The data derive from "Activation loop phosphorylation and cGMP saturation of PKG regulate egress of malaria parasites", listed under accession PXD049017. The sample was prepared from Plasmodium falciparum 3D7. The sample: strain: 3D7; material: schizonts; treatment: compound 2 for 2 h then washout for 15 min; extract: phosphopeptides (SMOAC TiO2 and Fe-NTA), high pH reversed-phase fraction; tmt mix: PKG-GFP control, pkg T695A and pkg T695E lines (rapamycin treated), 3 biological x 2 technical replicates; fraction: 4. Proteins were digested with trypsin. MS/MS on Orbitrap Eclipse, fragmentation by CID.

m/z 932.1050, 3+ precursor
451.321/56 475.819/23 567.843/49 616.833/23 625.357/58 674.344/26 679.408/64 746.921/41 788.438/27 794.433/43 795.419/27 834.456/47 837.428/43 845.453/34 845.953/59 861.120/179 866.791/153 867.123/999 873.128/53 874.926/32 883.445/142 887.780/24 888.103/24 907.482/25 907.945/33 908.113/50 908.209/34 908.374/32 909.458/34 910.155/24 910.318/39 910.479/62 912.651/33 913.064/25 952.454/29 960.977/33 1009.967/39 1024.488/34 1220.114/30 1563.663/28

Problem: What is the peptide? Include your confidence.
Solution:
1. (+304.21)-K(+304.21)NVS(+79.97)DDIET(+79.97)DDDNNK(+304.21): 99%

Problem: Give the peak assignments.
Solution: 451.321 = y(1) | 679.408 = y(3) | 794.433 = y(4) | 909.458 = y(5) | 1024.488 = y(6) | 475.819 = b(3)²⁺ | 616.833 = b(5)²⁺ | 674.344 = b(6)²⁺ | 567.843 = b(5)-H3PO4²⁺ | 625.357 = b(6)-H3PO4²⁺

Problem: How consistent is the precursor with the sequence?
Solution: m/z (calc) = 932.1049; error = +0.1 ppm.